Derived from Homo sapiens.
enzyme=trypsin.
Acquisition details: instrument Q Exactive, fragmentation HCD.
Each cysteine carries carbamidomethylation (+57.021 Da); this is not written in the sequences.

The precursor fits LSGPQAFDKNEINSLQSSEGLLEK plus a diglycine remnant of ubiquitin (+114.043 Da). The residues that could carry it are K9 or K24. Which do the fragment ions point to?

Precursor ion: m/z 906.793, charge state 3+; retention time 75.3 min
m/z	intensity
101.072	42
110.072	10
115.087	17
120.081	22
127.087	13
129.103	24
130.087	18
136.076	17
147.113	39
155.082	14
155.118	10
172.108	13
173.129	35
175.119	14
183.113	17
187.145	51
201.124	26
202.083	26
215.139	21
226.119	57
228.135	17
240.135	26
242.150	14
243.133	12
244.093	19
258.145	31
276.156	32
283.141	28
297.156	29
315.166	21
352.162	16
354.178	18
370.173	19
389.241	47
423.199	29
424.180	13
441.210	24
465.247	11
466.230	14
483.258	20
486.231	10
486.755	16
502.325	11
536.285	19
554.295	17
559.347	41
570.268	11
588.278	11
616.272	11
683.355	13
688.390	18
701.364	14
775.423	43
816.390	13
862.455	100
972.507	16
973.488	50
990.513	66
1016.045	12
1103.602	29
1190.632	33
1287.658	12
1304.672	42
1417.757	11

The assignment to K9 agrees with y3+ at 389.241, y8+ at 862.455 and y9+ at 990.513, while the assignment to K24 does not. The modification is assigned to K9: LSGPQAFDK(gg)NEINSLQSSEGLLEK.

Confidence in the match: 99%
Labelled peaks:
- immonium Q, 101.072
- immonium F, 120.081
- int(GP-CO), 127.087
- y1-H2O+, 129.103
- y1-NH3+, 130.087
- y1+, 147.113
- int(GP), 155.082
- a2+, 173.129
- b2-H2O+, 183.113
- b2+, 201.124
- int(NS), 202.083
- int(EI-CO), 215.139
- int(PQ), 226.119
- int(IN), 228.135
- b3-H2O+, 240.135
- int(LQ), 242.150
- int(EI), 243.133
- int(NE), 244.093
- b3+, 258.145
- y2+, 276.156
- int(GPQ), 283.141
- int(PQA), 297.156
- int(INS), 315.166
- int(GPQA), 354.178
- int(SGPQ), 370.173
- y3+, 389.241
- b5-H2O+, 465.247
- b5-NH3+, 466.230
- b5+, 483.258
- int(K(gg)NE), 486.231
- y9-H2O++, 486.755
- y4+, 502.325
- b6-H2O+, 536.285
- b6+, 554.295
- y5+, 559.347
- b7-H2O+, 683.355
- y6+, 688.390
- b7+, 701.364
- y7+, 775.423
- b8+, 816.390
- y8+, 862.455
- y9-H2O+, 972.507
- y9-NH3+, 973.488
- y9+, 990.513
- y10+, 1103.602
- y11+, 1190.632
- y12-NH3+, 1287.658
- y12+, 1304.672
- y13+, 1417.757